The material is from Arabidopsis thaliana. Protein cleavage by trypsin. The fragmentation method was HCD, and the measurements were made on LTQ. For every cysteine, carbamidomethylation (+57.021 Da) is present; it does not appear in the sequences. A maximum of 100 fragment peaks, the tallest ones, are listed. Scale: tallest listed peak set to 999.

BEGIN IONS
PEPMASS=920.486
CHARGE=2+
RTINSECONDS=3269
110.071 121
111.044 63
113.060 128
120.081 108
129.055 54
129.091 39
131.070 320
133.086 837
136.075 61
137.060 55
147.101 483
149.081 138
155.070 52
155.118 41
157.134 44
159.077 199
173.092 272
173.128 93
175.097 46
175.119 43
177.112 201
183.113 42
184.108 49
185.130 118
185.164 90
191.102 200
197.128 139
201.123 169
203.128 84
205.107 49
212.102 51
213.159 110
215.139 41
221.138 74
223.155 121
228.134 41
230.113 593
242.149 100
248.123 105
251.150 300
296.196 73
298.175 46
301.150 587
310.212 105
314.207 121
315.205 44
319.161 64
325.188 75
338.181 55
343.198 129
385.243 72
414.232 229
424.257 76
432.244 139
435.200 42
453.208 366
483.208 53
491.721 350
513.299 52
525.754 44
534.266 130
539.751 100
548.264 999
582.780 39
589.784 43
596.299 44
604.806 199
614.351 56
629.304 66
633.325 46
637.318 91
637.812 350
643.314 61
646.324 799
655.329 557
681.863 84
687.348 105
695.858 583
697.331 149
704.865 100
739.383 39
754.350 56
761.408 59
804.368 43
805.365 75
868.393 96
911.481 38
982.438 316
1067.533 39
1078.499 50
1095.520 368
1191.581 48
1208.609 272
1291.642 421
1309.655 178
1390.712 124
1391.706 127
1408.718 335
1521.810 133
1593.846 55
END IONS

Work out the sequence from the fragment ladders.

With a charge of 2+, the precursor at m/z 920.486 amounts to 1838.957 Da as a neutral molecule.

Take water plus a proton (19.018) as the start and read the y series from the C-terminus:
y2 191.102: +172.084 = maybe A + T; order not shown
y3 248.123: +57.021 = G
y4 319.161: +71.038 = A
y5 432.244: +113.083 = L/I
From the last y ion to the intact peptide (MH+): 1407.72 = a gap, left open

b ions: N-terminus first, starting mass one proton (1.007):
b2 251.150: +250.143 = maybe H + L/I; order not shown
b3 338.181: +87.031 = S
b4 453.208: +115.027 = D
b6 697.331: +244.123 = maybe F + P, or L/I + M; order not shown
b7 754.350: +57.019 = G
b8 868.393: +114.043 = N
b9 982.438: +114.045 = N
b10 1095.520: +113.082 = L/I
b11 1208.609: +113.089 = L/I
b12 1309.655: +101.046 = T
b13 1408.718: +99.063 = V
b14 1521.810: +113.092 = L/I

So far the sequence reads <gap 250.143>SD<gap 244.123>GNNLLTVLAG<gap 172.084>, with masses in place of the unread parts. Leu and Ile weigh the same, so both are written L.

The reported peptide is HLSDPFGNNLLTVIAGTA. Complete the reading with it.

The gap of 250.143 is HL, calculated 250.143.
The gap of 244.123 is PF, calculated 244.121.
The gap of 172.084 is TA, calculated 172.085.
Whole peptide: calculated 1838.953 Da, measured 1838.957.

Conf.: very strong
Peak annotations: 110.071 H immonium | 120.081 F immonium | 157.134 int(IA-CO) | 159.077 int(GT) | 173.092 y2-H2O | 173.128 int(LS-CO) | 183.113 int(LS-H2O) | 185.130 int(IA) | 185.164 int(VI-CO) | 191.102 y2 | 197.128 int(LT-H2O) | 201.123 int(LS) | 213.159 int(VI) | 215.139 int(LT) | 223.155 a2 | 228.134 int(NL) | 230.113 y3-H2O | 242.149 int(IAG) | 248.123 y3 | 251.150 b2 | 296.196 int(LTV-H2O) | 301.150 y4-H2O | 314.207 int(LTV) | 319.161 y4 | 338.181 b3 | 343.198 int(IAGT) | 385.243 int(TVIA) | 414.232 y5-H2O | 432.244 y5 | 435.200 b4-H2O | 453.208 b4 | 483.208 b9-NH3^2 | 491.721 b9^2 | 513.299 y6-H2O | 539.751 b10-NH3^2 | 548.264 b10^2 | 604.806 b11^2 | 614.351 y7-H2O | 643.314 int(PFGNNL) | 646.324 b12-H2O^2 | 655.329 b12^2 | 695.858 b13-H2O^2 | 697.331 b6 | 704.865 b13^2 | 754.350 b7 | 761.408 b14^2 | 868.393 b8 | 911.481 parent-H2O^2 | 982.438 b9 | 1078.499 b10-NH3 | 1095.520 b10 | 1191.581 b11-NH3 | 1208.609 b11 | 1291.642 b12-H2O | 1309.655 b12 | 1390.712 b13-H2O | 1391.706 b13-H2O 13C | 1408.718 b13 | 1521.810 b14